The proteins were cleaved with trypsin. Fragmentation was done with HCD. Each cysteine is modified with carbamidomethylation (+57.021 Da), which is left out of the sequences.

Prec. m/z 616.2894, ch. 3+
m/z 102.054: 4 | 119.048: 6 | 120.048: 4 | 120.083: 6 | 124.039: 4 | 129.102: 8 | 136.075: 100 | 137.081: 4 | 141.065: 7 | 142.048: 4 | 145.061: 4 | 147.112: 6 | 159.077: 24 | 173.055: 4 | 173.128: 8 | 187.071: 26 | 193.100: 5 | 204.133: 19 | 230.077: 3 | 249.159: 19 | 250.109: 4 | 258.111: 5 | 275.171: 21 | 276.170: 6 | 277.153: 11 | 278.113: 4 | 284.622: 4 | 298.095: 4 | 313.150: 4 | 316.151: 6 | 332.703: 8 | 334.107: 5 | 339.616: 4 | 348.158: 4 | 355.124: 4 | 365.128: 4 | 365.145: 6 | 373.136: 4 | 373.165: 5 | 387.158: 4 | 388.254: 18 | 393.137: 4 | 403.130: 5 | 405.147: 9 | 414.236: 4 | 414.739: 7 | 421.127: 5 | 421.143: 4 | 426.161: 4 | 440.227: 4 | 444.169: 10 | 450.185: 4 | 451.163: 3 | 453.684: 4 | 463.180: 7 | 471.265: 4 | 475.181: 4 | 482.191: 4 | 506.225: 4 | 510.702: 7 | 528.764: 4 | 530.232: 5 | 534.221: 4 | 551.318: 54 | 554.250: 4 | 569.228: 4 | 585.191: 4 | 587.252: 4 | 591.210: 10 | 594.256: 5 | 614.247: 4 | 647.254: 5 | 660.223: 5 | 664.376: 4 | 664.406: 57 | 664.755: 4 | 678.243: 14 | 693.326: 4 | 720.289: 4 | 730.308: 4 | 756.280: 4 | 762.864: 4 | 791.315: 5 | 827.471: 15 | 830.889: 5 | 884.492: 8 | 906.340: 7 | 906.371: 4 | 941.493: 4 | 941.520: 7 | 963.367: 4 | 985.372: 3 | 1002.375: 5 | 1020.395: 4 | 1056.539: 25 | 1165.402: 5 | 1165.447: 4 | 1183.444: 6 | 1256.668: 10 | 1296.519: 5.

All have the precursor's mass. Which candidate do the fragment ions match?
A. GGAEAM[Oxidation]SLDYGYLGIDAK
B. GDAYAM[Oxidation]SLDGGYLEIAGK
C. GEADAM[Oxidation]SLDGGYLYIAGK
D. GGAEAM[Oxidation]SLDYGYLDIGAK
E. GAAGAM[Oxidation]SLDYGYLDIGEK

C, which is GEADAM[Oxidation]SLDGGYLYIAGK.

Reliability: 0.99
Ion assignments: 102.05 imm E | 129.10 y1-H2O | 136.08 imm Y | 145.06 DG-CO internal | 147.11 y1 | 159.08 a2 | 173.06 DG internal | 187.07 b2 | 204.13 y2 | 230.08 DGG internal | 249.16 YL-CO internal | 258.11 b3 | 275.17 y3 | 277.15 YL internal | 278.11 GGY internal | 316.15 SLD internal | 332.70 y6²⁺ | 334.11 DAM[Oxidation] internal | 348.16 M[Oxidation]SL internal | 355.12 b4-H2O | 373.14 b4 | 388.25 y4 | 393.14 DGGY internal | 414.24 y7²⁺ | 426.16 b5-H2O | 444.17 b5 | 471.27 y9²⁺ | 528.76 y10²⁺ | 551.32 y5 | 591.21 b6 | 660.22 b7-H2O | 664.41 y6 | 678.24 b7 | 791.32 b8 | 827.47 y7 | 830.89 y16²⁺ | 884.49 y8 | 906.34 b9 | 941.52 y9 | 963.37 b10 | 1002.38 b11-H2O | 1020.40 b11 | 1056.54 y10 | 1165.45 b12-H2O | 1183.44 b12 | 1256.67 y12 | 1296.52 b13